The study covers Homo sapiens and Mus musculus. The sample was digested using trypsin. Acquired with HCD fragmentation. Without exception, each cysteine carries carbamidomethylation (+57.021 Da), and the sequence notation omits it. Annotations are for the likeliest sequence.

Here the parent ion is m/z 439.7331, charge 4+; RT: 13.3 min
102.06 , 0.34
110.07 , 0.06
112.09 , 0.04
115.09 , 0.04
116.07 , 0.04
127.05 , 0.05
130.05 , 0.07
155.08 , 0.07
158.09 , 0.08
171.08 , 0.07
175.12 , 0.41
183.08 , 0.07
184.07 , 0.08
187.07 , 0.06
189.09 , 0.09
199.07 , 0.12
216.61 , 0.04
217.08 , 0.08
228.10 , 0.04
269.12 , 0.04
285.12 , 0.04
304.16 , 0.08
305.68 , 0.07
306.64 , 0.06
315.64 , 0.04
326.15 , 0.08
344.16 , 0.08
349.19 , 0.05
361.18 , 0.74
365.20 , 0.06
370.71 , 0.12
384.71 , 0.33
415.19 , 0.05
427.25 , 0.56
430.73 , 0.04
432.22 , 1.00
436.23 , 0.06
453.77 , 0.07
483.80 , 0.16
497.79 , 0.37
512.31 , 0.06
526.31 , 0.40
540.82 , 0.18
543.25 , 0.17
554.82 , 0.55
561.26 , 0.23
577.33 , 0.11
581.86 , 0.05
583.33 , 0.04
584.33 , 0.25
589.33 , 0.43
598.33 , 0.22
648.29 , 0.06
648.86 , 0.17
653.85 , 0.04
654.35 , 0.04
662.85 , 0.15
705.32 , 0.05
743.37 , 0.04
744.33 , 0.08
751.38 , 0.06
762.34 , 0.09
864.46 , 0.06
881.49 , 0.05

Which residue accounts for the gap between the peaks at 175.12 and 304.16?
Gap: 129.04 | Match: glutamate (E) | Residue mass: 129.04

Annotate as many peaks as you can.
432.22 y4, 361.18 y3, 554.82 b11++, 589.33 b12-H2O++, 175.12 y1, 526.31 b10++, 497.79 b9++, 102.06 imm E, 384.71 b7++, 561.26 y5, 598.33 b12++, 543.25 y5-H2O, 662.85 b13++, 199.07 int(ES-H2O), 189.09 int(ES-CO), 762.34 y8, 344.16 y3-NH3, 744.33 y8-H2O, 304.16 y2, 158.09 y1-NH3, 217.08 int(ES), 305.68 b5++, 864.46 b8-NH3, 187.07 int(GE), 751.38 b7-NH3, 648.29 y6, 349.19 b6++, 415.19 y4-NH3, 881.49 b8, 705.32 y7, 654.35 b13-H2O++ isotope, 315.64 y6-H2O++, 112.09 imm R-NH3, 216.61 y4++, 653.85 b13-H2O++

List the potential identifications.
#1 ARRPESALLGGSEAGER: 0.99

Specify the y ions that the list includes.
y1, y2, y3, y4, y5, y6, y7 and y8.

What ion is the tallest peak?
The ion y4 accounts for m/z 432.22: the last 4 residues (AGER), charge 1+.

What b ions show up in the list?
b5, b6, b7, b8, b9, b10, b11, b12 and b13.

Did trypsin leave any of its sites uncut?
missed=1; after R2.